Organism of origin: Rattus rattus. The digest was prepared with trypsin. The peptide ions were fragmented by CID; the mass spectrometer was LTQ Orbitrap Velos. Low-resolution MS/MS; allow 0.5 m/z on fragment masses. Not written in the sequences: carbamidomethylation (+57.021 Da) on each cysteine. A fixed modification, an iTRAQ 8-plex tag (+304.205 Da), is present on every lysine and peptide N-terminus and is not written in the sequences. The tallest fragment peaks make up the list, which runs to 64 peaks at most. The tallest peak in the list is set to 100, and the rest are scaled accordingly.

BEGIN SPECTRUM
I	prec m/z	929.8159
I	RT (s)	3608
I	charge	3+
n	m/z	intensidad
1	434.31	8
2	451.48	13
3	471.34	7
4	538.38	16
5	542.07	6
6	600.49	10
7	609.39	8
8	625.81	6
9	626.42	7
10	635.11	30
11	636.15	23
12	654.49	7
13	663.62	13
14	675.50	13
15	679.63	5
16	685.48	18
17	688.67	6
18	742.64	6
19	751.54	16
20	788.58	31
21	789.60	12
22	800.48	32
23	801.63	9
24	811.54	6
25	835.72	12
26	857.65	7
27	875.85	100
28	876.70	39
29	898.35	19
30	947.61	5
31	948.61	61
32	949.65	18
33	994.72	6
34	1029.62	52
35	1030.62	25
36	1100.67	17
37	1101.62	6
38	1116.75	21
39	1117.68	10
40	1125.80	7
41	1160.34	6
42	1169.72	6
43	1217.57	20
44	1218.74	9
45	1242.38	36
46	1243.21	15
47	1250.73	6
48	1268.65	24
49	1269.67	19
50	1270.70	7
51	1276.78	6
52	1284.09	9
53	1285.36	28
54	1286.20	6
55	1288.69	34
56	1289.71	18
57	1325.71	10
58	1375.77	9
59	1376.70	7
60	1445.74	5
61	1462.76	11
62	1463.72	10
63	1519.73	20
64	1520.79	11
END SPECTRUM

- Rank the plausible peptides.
  ELQICPATASSGPAATQDFSK
Conf.: firm, 99%

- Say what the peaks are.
  451.48 is y1 | 538.38 is y2 | 685.48 is y3 | 800.48 is y4 | 1029.62 is y6 | 1100.67 is y7 | 1268.65 is y9 | 635.11 is y9²⁺ | 1325.71 is y10 | 663.62 is y10²⁺ | 434.31 is b1 | 675.50 is b3 | 788.58 is b4 | 948.61 is b5 | 1217.57 is b8 | 1288.69 is b9 | 1375.77 is b10 | 688.67 is b10²⁺ | 1462.76 is b11 | 1519.73 is b12 | 994.72 is b17²⁺ | 1125.80 is b19²⁺ | 1250.73 is y9-H2O | 654.49 is y10-H2O²⁺ | 679.63 is b10-H2O²⁺ | 1445.74 is b11-NH3 | 751.54 is b12-H2O²⁺ | 835.72 is b14-H2O²⁺ | 1160.34 is b20-H2O²⁺ | 1116.75 is b7 or b19-H2O²⁺ | 789.60 is b4 iso1 | 801.63 is y4 iso1 | 949.65 is b5 iso1 | 1030.62 is y6 iso1 | 1101.62 is y7 iso1 | 1218.74 is b8 iso1 | 1269.67 is y9 iso1 | 1289.71 is b9 iso1 | 1376.70 is b10 iso1 | 1463.72 is b11 iso1 | 1520.79 is b12 iso1

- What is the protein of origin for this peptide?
  Tyrosine-protein kinase (Q2PYT3, Rattus norvegicus), residues 1110 to 1130 (other genes whose proteins hold it: 1).

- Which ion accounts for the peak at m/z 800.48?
  m/z 800.48 = y4; the last 4 residues (DFSK), charge 1+.